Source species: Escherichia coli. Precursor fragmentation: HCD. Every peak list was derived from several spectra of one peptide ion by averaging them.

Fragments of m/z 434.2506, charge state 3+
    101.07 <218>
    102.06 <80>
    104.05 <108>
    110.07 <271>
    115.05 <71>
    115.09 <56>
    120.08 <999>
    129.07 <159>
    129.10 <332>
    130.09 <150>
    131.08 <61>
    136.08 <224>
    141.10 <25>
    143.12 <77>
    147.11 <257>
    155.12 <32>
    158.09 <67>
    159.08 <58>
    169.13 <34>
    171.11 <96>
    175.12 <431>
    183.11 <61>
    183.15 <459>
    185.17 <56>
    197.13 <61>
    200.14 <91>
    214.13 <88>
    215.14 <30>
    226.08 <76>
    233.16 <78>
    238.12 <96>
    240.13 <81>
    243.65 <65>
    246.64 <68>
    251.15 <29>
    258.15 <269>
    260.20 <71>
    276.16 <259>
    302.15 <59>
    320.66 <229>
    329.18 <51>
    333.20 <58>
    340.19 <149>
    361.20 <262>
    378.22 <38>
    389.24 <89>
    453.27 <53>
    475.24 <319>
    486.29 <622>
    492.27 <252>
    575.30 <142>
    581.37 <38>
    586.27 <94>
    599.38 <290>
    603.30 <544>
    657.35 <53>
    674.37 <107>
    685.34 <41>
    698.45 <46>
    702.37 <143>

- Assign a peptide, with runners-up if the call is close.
  RGFNQVLPIEK (0.99)

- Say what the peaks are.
  120.08 imm F; 486.29 y4; 603.30 b5; 129.10 y1-H2O; 475.24 b4; 599.38 y5; 258.15 y2-H2O; 361.20 b3; 276.16 y2; 147.11 y1; 101.07 imm Q; 130.09 y1-NH3; 340.19 internal PIE; 702.37 b6; 575.30 a5; 674.37 a6; 238.12 b4^2; 586.27 b5-NH3; 389.24 y3; 214.13 b2; 102.06 imm E; 243.65 y4^2; 302.15 b5^2; 333.20 a3; 453.27 internal LPIE; 698.45 y6; 685.34 b6-NH3; 581.37 y5-H2O

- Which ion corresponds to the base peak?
  m/z 120.08 corresponds to imm F, i.e. the immonium ion of phenylalanine.

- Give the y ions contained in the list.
  y1, y2, y3, y4, y5 and y6.

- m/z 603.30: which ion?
  At m/z 603.30: b5, corresponding to the first 5 residues (RGFNQ), charge 1+.